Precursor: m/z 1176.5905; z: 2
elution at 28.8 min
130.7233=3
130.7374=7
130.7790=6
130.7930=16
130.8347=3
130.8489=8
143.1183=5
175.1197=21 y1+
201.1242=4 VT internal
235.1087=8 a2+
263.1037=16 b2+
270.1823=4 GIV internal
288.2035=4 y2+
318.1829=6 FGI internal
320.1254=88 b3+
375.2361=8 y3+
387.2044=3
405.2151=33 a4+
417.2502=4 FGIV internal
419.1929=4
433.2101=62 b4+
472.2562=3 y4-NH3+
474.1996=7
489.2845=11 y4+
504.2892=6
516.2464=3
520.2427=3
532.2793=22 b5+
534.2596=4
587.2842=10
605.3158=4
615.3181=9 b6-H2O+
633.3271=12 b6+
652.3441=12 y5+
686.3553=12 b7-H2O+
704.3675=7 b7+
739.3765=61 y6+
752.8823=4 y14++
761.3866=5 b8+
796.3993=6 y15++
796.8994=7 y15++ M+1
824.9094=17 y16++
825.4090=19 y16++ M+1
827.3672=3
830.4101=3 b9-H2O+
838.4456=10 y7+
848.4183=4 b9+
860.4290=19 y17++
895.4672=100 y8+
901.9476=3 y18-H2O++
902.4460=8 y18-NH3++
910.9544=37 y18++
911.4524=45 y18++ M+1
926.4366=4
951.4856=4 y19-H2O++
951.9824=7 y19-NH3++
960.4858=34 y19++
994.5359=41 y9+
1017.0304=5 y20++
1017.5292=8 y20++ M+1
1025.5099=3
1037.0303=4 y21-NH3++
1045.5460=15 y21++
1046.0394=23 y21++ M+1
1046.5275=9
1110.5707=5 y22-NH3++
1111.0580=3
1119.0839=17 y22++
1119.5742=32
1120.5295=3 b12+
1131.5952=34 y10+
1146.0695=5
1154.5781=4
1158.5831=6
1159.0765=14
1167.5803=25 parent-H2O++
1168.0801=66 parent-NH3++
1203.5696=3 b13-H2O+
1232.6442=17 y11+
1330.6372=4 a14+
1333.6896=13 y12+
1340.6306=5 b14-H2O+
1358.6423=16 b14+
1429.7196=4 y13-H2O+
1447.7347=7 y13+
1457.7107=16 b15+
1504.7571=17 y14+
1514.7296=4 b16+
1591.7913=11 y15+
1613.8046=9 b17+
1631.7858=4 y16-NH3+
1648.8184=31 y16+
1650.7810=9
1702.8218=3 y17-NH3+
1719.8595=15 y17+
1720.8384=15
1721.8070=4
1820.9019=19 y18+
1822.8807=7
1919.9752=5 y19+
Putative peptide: DFGIVTAGSGNTTHVGVSYNSLR (99%)
Elemental formula: C101H158N30O35; Calculated monoisotopic mass: 2351.1506 Da; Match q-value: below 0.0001; Protein's organism: Nitratidesulfovibrio vulgaris; Order not fixed by the main ion series: none

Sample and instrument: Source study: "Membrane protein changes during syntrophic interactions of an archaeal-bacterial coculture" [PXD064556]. Species in the dataset: Nitratidesulfovibrio vulgaris str. Hildenborough and Methanococcus maripaludis S2. Conditions of this sample: material: whole cells; medium: CCMA medium, anaerobic, 37 °C; time: stationary phase. Digest: trypsin. Peptides were fragmented with HCD and the spectra were recorded on Orbitrap Exploris 480.